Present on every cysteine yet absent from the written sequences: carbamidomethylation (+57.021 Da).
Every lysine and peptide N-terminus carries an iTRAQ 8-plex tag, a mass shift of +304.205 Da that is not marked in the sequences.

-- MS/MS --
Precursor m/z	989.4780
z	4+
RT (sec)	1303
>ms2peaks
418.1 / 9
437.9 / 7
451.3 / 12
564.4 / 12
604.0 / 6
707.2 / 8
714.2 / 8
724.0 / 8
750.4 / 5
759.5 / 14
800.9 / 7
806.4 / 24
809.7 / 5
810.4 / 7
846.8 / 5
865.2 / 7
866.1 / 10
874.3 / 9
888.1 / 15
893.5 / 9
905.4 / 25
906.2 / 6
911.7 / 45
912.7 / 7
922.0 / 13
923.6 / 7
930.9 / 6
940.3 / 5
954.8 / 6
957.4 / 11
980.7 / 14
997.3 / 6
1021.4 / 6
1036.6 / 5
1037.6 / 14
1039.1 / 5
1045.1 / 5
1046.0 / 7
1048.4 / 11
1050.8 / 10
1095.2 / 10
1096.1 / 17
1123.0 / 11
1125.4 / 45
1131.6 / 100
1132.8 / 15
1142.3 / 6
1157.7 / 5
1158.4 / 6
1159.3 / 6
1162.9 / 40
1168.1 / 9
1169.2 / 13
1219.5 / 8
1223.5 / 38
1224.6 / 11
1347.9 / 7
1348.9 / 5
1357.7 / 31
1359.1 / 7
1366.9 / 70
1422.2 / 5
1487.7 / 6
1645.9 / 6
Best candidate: ECIVSSDQPGDEATAETIETANAEEHSNTLK, probability 0.99
Calculated monoisotopic mass: 3953.8898 Da
Intensity explained: 41%
Bond coverage: 12 of 30
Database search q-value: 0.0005
Protein's organism: Saccharomyces cerevisiae
Peak annotations:
y1: 451.3
y2: 564.4
y10++: 724.0
y11++: 759.5
y14++: 930.9
y16++: 1046.0
y23++: 1366.9
y23+++: 911.7
y27+++: 1050.8
b3: 707.2
b4: 806.4
b5: 893.5
b8: 1223.5
b17++: 1048.4
b19++: 1169.2
b20++: 1219.5
b28++: 1645.9
y18-H2O++: 1123.0
y23-H2O++: 1357.7
b17-H2O++: 1039.1
b8 isotope: 1224.6

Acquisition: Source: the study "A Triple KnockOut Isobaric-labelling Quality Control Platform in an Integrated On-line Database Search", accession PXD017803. The sample analysed here came from Saccharomyces cerevisiae. The study presents a quality control platform for isobaric-tag (TMTpro) quantification built on a Triple Knock-Out yeast digest standard, in which knockout channels reveal ratio compression from ion interference. Labelled standard digests are acquired with different acquisition methods to compare interference and instrument performance. Protease for the digest: trypsin. Fragmentation type: CID. Fragments were measured at unit resolution, so match them within 0.5 m/z.